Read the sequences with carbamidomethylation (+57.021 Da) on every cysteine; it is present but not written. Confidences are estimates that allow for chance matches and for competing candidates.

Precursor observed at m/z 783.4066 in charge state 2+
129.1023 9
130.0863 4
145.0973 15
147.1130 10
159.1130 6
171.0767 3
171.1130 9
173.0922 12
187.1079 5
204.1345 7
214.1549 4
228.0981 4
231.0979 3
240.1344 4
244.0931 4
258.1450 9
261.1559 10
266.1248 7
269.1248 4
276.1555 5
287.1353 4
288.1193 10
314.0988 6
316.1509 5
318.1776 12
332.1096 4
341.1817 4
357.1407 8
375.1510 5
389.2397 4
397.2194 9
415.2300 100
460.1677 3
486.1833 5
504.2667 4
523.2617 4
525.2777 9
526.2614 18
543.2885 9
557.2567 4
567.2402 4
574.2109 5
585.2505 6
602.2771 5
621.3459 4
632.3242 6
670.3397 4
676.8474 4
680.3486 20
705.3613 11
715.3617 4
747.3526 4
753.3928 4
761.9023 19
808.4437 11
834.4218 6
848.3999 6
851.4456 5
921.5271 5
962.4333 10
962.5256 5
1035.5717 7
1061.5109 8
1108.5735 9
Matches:
  [+43.0058]-IGSTENLKHQPGGGK (90%)
  IGSTENLK[+43.0058]HQPGGGK (10%)
Same sequence; the site is what is uncertain.
PTMs: carbamylation on the N-terminus
Monoisotopic mass: 1564.7958 Da
Mass error: +1.8 ppm
Bond coverage: 12 of 14
Source protein: Microtubule-associated protein tau (MAPT, P10636)
Location: 577-591
Fragment matches for the leading candidate: 147.11 y1 | 204.13 y2 | 261.16 y3 | 318.18 y4 | 415.23 y5 | 543.29 y6 | 680.35 y7 | 808.44 y8 | 921.53 y9 | 1035.57 y10 | 676.85 y13^2+ | 705.36 y14^2+ | 130.09 y1-NH3 | 187.11 y2-NH3 | 526.26 y6-NH3 | 129.10 a1 | 231.10 internal TE | 244.09 internal EN | 266.12 internal HQ | 269.12 internal PGGG | 375.15 internal GSTE

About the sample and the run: Biological source: Homo sapiens. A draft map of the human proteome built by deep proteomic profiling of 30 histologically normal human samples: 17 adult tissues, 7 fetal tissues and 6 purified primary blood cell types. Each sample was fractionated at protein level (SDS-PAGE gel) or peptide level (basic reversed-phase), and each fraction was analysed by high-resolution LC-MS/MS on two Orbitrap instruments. Experimental condition: clinical group: histologically normal; time: fetal; material: brain; extract: basic reversed-phase peptide fractionation; method: basic reversed-phase fractionation, LTQ Orbitrap Elite; fraction: 20. enzyme=trypsin. Fragment ions were generated by HCD.